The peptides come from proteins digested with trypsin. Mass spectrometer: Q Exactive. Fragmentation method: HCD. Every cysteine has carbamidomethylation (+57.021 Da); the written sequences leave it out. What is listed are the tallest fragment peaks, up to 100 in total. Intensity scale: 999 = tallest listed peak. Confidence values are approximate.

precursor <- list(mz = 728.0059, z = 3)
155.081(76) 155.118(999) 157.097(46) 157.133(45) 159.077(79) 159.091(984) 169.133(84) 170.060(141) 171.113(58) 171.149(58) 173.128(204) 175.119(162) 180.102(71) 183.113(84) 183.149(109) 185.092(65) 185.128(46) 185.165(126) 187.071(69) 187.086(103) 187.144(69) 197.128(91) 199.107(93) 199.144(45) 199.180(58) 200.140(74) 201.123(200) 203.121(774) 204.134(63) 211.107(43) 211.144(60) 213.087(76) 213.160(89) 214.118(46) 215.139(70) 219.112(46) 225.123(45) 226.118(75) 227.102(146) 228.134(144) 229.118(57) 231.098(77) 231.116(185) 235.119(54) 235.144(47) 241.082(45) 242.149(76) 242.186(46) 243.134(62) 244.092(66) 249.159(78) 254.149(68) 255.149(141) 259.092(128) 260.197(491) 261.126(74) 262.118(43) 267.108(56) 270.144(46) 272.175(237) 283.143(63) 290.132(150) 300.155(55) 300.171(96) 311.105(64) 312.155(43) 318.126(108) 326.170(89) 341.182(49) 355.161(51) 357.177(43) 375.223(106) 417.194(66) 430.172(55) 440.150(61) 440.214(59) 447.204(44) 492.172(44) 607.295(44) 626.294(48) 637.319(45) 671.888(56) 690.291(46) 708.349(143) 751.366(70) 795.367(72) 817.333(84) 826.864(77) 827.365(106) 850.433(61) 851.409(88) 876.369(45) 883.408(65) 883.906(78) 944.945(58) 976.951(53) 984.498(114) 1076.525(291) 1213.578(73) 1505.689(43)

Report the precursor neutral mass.
Neutral mass: 2180.996 Da; formula: (m/z − 1.00728) × 3.

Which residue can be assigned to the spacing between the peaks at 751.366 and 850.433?
The residue matching the gap of 99.067 is valine (V), residue mass 99.068.

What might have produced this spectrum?
VMWLM(ox)YEHPEVNFDDIK [99%]

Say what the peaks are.
y2+ (260.20) | y3+ (375.22) | y5+ (637.32) | y6+ (751.37) | y7+ (850.43) | y9+ (1076.53) | y10+ (1213.58) | y10++ (607.30) | y12+ (1505.69) | y13++ (826.86) | y14++ (883.41) | b2+ (231.12) | b3+ (417.19) | y2-H2O+ (242.19) | y14-CH4SO++ (851.41) | a2+ (203.12) | internal PEV (326.17) | internal YEH (430.17) | internal M(ox)YE (440.15) | internal PEVN (440.21) | internal WLM(ox) (447.20) | internal NFDD (492.17) | immonium W (159.09) | y13++ iso1 (827.37) | y14++ iso1 (883.91)

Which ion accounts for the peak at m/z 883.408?
Assignment for m/z 883.408: y14++, i.e. the last 14 residues (LMYEHPEVNFDDIK), charge 2+.

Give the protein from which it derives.
Aldehyde-alcohol dehydrogenase (adhE, A0AAW4MWR8, Catenibacterium mitsuokai), residues 571 to 587 (shared; other genes: 1).

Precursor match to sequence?
Calculated m/z 728.0043 implies an error of +2.2 ppm.

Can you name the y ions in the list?
y2, y3, y5, y6, y7, y9, y10, y12, y13 and y14.